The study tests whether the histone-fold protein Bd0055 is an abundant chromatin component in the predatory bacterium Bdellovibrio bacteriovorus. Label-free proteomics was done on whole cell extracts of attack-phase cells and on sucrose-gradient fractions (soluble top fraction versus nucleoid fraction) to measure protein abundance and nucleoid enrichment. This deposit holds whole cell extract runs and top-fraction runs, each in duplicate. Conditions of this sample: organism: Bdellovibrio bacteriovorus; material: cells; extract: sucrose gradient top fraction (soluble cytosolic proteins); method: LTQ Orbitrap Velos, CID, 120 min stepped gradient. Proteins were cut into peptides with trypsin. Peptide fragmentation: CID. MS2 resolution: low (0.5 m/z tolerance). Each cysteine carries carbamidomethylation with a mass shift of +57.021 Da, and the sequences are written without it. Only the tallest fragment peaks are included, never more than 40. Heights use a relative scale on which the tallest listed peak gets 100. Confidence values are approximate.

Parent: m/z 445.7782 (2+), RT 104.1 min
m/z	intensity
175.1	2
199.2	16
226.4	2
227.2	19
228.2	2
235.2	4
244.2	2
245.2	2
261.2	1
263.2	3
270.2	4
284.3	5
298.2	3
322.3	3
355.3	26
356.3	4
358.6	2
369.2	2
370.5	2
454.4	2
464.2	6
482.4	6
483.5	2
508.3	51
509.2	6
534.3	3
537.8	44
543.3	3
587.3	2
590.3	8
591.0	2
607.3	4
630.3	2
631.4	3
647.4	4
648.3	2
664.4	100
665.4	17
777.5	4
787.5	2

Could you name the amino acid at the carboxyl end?
Arginine [R].

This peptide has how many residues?
Length: 8 residues.

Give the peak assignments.
  175.1 y1 +R
  322.3 y2 +F
  508.3 y4 +VS
  607.3 y5 +V
  664.4 y6 +G
  777.5 y7 +L
  227.2 b2 +LL
  284.3 b3 +G
  482.4 b5 +VV
  590.3 y5-NH3
  647.4 y6-NH3
  199.2 a2
  355.3 a4
  483.5 b5 13C
  509.2 y4 13C
  648.3 y6-NH3 13C
  665.4 y6 13C

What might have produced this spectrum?
LLGVVSFR
Estimated confidence: 99%